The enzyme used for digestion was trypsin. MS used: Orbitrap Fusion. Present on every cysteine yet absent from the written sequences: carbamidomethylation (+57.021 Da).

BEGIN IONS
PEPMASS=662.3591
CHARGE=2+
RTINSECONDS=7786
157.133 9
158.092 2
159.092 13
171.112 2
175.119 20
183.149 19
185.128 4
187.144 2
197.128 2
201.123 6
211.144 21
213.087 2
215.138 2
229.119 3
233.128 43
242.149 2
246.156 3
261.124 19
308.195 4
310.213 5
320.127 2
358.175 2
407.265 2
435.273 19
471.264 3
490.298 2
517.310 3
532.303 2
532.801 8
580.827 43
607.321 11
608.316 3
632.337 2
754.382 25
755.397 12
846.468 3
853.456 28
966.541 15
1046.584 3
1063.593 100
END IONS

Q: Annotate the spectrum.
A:
175.119 y1
435.273 y3
607.321 y5
754.382 y6
853.456 y7
966.541 y8
1063.593 y9
532.303 y9²⁺
580.827 y10²⁺
261.124 b2
358.175 b3
471.264 b4
158.092 y1-NH3
233.128 a2
183.149 int PL-CO
211.144 int PL
308.195 int PPL
310.213 int PLV
320.127 int FGD
407.265 int PPLV

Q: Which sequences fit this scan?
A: YPPLVFGDFLR (0.99)

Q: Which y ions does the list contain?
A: y1, y3, y5, y6, y7, y8, y9 and y10.

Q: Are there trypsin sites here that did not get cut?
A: Count: 0.

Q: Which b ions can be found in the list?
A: b2, b3 and b4.

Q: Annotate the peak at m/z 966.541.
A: For m/z 966.541, the assignment is y8: the last 8 residues (LVFGDFLR), charge 1+.